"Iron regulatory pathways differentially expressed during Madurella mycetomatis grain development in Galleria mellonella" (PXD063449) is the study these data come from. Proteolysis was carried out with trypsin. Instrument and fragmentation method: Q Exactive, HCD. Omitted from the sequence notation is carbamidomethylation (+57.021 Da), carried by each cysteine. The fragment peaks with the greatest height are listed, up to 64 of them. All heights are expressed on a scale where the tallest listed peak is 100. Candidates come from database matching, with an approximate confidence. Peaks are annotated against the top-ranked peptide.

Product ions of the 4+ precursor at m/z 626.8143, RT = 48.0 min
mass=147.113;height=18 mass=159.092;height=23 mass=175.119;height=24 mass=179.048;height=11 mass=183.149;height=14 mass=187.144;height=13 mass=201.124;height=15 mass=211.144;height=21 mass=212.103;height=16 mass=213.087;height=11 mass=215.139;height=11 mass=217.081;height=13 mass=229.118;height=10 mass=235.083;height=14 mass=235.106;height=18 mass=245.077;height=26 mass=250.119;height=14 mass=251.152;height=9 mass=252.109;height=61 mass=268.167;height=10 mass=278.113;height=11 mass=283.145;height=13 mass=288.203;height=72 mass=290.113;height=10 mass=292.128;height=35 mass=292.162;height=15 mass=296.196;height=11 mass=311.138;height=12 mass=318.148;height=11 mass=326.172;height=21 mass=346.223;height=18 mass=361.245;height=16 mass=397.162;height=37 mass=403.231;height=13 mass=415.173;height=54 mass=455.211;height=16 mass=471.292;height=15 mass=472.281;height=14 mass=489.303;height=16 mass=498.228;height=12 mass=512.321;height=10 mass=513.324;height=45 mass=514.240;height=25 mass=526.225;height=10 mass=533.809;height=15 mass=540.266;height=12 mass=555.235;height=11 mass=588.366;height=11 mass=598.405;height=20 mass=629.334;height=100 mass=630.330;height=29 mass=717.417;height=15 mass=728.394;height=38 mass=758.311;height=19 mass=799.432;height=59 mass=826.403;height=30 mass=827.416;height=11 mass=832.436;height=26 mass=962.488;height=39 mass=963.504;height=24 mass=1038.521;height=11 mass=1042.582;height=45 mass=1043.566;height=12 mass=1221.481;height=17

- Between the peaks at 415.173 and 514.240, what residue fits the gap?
  The distance between the peaks is 99.067, which fits the residue mass of valine (V), 99.068.

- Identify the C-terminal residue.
  K, that is, lysine.

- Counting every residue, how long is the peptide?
  21 residues.

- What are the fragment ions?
  y1 +K 147.11
y3 +TI 361.25
y4 +Q 489.30
y5 +V 588.37
y6 +E 717.42
y7 +D 832.44
y9 +PL 1042.58
b2 +HN 252.11
b3 +Y 415.17
b4 +V 514.24
b6 +DE 758.31
b10 1221.48
y4-H2O 471.29
y4-NH3 472.28
b2-NH3 235.08
b3-H2O 397.16
internal PLD 326.17
internal PLDE 455.21

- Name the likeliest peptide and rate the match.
  HNYVDEEGNYKLPLDEVQTIK - almost certain, 99%

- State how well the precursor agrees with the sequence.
  The mass error is +2.0 ppm, as the calculated m/z is 626.8130.